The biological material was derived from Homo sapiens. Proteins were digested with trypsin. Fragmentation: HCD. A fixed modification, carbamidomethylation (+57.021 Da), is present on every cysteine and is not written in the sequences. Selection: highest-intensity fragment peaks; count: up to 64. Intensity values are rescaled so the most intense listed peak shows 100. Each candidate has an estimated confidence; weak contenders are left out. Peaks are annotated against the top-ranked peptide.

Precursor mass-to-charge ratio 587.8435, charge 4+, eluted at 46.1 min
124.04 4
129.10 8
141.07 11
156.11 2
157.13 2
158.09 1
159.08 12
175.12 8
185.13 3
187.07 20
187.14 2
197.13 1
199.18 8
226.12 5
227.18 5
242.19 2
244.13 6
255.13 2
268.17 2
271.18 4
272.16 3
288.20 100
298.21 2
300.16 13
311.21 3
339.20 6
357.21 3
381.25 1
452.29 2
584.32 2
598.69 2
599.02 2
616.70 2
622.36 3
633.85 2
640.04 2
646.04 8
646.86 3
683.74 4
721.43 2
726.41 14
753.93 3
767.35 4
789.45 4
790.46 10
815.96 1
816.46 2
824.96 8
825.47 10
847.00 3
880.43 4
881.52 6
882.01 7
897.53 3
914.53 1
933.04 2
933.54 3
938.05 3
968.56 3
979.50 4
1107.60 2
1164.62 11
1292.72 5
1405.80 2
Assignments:
175.12 → y1 +R
288.20 → y2 +L
584.32 → y9(2+)
633.85 → y10(2+) +V
726.41 → y12(2+) +GK
790.46 → y13(2+) +K
847.00 → y14(2+) +L
598.69 → y15(3+) +T
933.04 → y16(2+) +A
622.36 → y16(3+)
968.56 → y17(2+) +A
646.04 → y17(3+)
683.74 → y18(3+) +L
721.43 → y19(3+) +L
187.07 → b2 +GE
300.16 → b3 +L
158.09 → y1-17
271.18 → y2-17
159.08 → a2
272.16 → a3
157.13 → LA-28 internal
185.13 → LA internal
199.18 → LL-28 internal
226.12 → AAT-18 internal
227.18 → LL internal
242.19 → LK internal
244.13 → AAT internal
298.21 → LLA internal
357.21 → LAAT internal
599.02 → y15(3+)+i
933.54 → y16(2+)+i
Proposed peptide: GELLAATLKGKVLGFRYQDLR
Confidence: very strong, 99%
Runners-up: nothing close
Molecular formula: C107H178N30O29
Precursor mass error: +3.1 ppm
Bonds covered: 12 of 20
From protein: KICSTOR complex protein kaptin (KPTN, Q9Y664)
Protein positions: 39-59
Organism: Homo sapiens